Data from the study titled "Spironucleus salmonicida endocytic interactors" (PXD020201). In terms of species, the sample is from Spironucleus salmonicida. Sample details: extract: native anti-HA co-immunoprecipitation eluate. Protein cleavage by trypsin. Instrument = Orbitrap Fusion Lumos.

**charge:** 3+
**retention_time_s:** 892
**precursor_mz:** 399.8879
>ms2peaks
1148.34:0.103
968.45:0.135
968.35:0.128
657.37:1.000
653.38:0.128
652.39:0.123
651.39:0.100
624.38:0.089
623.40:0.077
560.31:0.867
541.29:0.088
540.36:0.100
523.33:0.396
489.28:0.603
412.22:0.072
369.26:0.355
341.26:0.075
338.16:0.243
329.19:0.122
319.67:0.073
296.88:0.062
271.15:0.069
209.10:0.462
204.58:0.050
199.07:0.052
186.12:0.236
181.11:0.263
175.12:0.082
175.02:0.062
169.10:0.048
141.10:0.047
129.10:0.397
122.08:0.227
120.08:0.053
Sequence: HAFGKPAGSVAR
Probability correct: 0.90
Molecular formula: C53H84N18O14; Error: +0.4 ppm; Share of listed intensity explained: 62%; Backbone bonds with an ion: 5 of 11; From protein: Ribosomal protein L10 (SS50377_14314, V6LND3); Position in protein: 117-128; Stretches of unproven order: H1-A2, F3-K5, G8-A11
Fragment assignments: Imm-F 120.08 | internal PA-CO 141.10 | internal PA 169.10 | y1 175.12 | a2 181.11 | internal GK 186.12 | b2 209.10 | b5(2+) 271.15 | b6(2+) 319.67 | y7(2+) 329.19 | b3-H2O 338.16 | internal PAGSV 412.22 | y5 489.28 | b5 541.29 | y6 560.31 | y7 657.37